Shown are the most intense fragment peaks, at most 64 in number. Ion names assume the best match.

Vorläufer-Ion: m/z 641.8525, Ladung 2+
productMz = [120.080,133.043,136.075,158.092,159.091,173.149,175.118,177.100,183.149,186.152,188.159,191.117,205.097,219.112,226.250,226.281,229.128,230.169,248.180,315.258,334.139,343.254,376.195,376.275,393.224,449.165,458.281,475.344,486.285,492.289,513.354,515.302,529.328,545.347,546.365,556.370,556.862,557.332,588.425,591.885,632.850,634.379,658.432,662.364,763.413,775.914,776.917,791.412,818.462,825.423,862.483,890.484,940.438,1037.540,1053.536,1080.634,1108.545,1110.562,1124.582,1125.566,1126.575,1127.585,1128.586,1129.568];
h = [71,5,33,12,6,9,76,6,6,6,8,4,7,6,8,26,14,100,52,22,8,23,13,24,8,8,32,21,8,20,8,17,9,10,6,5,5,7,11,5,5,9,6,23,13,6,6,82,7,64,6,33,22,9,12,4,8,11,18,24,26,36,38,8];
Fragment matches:
ion	m/z
Imm-F	120.080
y1-NH3	158.092
y1	175.118
int. GF-CO	177.100
int. FA-CO	191.117
int. GF	205.097
int. FA	219.112
y2-NH3	229.128
whole tag	230.169
a1	315.258
int. GFE	334.139
b1	343.254
y3-NH3	376.195
y3	393.224
int. N(deam)GFE	449.165
b2	458.281
y4	492.289
b3	515.302
prec-H2O(2+)	632.850
a4	634.379
b4	662.364
a5	763.413
b5	791.412
y7	825.423
a6	862.483
b6	890.484
b7	1037.540
Peptide: (tmt)-LN(deam)GFEVFAR (prob. 99%)
Elemental formula: C57[13C]4H92N13[15N]O16
Monoisotopic mass: 1281.6920 Da
Precursor error: -1.2 ppm
Cleavages seen: 8 of 8
Protein: Integrin alpha-V (ITGAV, P06756)
Location: 361-369
Organism: Homo sapiens

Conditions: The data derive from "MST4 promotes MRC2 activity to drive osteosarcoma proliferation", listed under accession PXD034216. The sample was prepared from Homo sapiens. Sample conditions: strain: SaOS-2; material: osteosarcoma cells; tmt mix: MST4 overexpression and empty vector control, three replicates each. Proteolysis: trypsin. Which instrument and fragmentation? Orbitrap Fusion and HCD.